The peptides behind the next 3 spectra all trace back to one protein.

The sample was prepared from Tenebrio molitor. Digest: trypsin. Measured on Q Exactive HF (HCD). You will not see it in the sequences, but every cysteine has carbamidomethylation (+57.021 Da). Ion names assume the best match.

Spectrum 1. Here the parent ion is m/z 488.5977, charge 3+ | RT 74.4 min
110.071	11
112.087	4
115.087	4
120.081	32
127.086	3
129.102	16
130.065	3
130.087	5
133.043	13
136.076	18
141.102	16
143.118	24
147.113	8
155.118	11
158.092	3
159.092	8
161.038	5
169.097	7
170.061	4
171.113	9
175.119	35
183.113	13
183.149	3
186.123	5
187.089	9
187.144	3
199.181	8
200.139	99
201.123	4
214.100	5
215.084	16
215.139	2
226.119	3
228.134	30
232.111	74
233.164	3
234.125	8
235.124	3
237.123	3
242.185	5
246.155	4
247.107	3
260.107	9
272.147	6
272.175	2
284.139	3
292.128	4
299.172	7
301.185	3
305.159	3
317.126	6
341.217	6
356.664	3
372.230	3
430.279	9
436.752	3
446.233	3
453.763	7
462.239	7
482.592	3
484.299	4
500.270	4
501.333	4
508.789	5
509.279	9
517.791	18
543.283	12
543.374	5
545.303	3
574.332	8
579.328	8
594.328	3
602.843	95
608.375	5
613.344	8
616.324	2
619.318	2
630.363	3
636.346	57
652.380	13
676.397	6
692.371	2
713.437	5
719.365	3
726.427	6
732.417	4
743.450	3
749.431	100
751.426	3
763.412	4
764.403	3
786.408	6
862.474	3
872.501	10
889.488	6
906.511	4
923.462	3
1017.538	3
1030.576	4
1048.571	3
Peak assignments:
112.087	imm. R-NH3
133.043	a1
136.076	imm. Y
158.092	y1-NH3
175.119	y1
232.111	a2
260.107	b2
299.172	int GIQ
317.126	b3
372.230	y6^2
453.763	y7^2
482.592	precursor-H2O^3
484.299	y4-NH3
501.333	y4
508.789	y8-H2O^2
509.279	y8-NH3^2
517.791	y8^2
574.332	y9^2
594.328	y10-NH3^2
602.843	y10^2
613.344	y5-NH3
630.363	y5
652.380	y11^2
726.427	y6-NH3
743.450	y6
889.488	y7-NH3
906.511	y7
1017.538	y8-NH3
Best candidate: CVGIQYLEAVRR
ID confidence: secure

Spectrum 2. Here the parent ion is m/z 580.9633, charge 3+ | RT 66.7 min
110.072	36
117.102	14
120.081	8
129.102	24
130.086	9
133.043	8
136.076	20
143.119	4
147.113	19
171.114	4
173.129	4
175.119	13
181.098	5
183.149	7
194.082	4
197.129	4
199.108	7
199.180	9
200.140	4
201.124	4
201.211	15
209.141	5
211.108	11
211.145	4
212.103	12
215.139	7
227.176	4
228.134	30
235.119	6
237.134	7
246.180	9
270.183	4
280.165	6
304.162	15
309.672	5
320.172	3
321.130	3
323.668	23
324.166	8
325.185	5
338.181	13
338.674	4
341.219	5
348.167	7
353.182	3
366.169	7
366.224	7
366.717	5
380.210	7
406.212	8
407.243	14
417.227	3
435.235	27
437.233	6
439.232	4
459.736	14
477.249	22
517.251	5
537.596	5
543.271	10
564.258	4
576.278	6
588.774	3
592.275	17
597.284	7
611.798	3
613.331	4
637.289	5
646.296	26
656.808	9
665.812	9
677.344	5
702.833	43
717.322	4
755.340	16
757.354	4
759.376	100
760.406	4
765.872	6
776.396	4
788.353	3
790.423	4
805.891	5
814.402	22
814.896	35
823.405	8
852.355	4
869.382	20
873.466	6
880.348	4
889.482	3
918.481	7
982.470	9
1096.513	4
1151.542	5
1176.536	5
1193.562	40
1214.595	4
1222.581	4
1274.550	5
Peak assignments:
110.072	imm. H
129.102	y1-H2O
130.086	y1-NH3
133.043	imm. C(cam)
136.076	imm. Y
147.113	y1
183.149	a2
211.145	b2
246.180	y2
320.172	int TVH-H2O
325.185	int PNI
338.181	int TVH
380.210	b7^2
406.212	y3
435.235	int PTVH
439.232	int PNIN
477.249	y4
543.271	y14^3
588.774	y10-NH3^2
592.275	y5
597.284	y10^2
656.808	y11-H2O^2
665.812	y11^2
717.322	int PNINYD
755.340	y6
757.354	y13-NH3^2
765.872	y13^2
805.891	y14-NH3^2
814.402	y14^2
852.355	y7-NH3
869.382	y7
982.470	y8
1096.513	y9
1176.536	y10-NH3
1193.562	y10
Best candidate: IPTVHPNINYDACVK
ID confidence: secure

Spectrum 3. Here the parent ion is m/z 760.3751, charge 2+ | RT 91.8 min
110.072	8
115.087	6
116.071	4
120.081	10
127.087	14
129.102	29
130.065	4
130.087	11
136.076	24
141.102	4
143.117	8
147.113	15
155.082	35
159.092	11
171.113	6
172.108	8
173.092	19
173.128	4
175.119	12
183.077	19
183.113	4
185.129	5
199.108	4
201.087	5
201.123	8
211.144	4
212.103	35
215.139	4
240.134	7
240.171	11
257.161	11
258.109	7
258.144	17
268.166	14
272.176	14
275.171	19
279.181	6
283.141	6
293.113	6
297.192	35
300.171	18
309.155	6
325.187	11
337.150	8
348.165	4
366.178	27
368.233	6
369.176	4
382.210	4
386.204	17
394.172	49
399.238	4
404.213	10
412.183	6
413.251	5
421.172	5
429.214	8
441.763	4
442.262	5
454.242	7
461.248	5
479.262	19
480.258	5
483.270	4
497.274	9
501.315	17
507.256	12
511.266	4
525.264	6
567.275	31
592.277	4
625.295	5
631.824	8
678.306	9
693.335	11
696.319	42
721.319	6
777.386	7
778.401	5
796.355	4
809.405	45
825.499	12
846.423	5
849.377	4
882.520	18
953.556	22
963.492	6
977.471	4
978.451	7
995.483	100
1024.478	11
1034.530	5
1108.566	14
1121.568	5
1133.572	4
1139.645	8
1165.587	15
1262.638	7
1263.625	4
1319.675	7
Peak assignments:
127.087	int GP-CO
129.102	y1-H2O
130.087	y1-NH3
136.076	imm. Y
143.117	int GI-CO
147.113	y1
155.082	int GP
159.092	imm. W
171.113	int GI
173.092	a2
183.077	b2-H2O
201.087	b2
212.103	int GPG
257.161	y2-H2O
258.109	b3
258.144	y2-NH3
268.166	int PGI
272.176	int IW-CO
275.171	y2
283.141	int AGPG
293.113	int EY
300.171	int IW
325.187	int GPGI
337.150	b4-H2O
386.204	y3-H2O
394.172	b5-H2O
404.213	y3
412.183	b5
413.251	int IWI
421.172	int YEQ
429.214	int WIE
454.242	int PGIW
497.274	a6
507.256	b6-H2O
525.264	b6
567.275	y4
592.277	int WIEY
631.824	y10^2
678.306	y5-H2O
693.335	b7-H2O
696.319	y5
809.405	y6
977.471	y7-H2O
978.451	y7-NH3
995.483	y7
1108.566	y8
1165.587	y9
1262.638	y10
Best candidate: EAGPGIWIEYEQK
ID confidence: secure

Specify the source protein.
N-acyl-aliphatic-L-amino acid amidohydrolase (GEV33_014350, A0A8J6H5G1).